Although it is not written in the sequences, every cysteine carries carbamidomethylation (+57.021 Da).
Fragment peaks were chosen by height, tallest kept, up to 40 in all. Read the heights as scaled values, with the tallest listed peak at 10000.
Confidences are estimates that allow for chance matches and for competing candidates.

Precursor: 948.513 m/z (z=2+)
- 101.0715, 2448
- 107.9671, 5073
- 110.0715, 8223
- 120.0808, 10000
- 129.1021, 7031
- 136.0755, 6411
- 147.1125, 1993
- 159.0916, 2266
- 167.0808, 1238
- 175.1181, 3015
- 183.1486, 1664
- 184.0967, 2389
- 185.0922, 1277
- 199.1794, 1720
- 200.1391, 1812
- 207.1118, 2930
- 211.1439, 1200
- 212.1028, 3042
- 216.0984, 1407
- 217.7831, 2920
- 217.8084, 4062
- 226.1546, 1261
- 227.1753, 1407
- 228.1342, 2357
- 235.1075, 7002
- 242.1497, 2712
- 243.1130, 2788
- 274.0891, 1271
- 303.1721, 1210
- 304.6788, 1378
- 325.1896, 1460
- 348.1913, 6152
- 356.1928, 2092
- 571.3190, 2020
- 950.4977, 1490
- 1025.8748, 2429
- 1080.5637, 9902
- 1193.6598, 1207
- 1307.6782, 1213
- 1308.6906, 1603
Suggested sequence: SFIIQNIPGFWVTAFR
Probability: 90%
Modified residues: none
Elemental formula: C93H134N22O21
Share of listed intensity explained: 43%
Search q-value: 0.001
Protein: Testis-specific Y-encoded-like protein 4 (Tspyl4, Q8VD63)
Protein positions: 236-251
What each peak is: 120.0808 -> immonium F | 1080.5637 -> y9 | 235.1075 -> b2 | 348.1913 -> b3 | 175.1181 -> y1 | 207.1118 -> a2 | 101.0715 -> immonium Q | 159.0916 -> immonium W | 356.1928 -> internal IQN | 571.3190 -> b5-18 | 1308.6906 -> y11 iso1 | 325.1896 -> internal NIP | 1307.6782 -> y11 | 1193.6598 -> y10

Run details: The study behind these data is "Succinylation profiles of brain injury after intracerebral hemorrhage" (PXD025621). Sample: Mus musculus. The sample: strain: C57BL/6; material: brain tissue; treatment: sham (saline injection); time: 3 days after surgery; extract: succinyllysine-enriched peptides. The protein sample was treated with trypsin for digestion. Instrument = Q Exactive HF; fragmentation = HCD.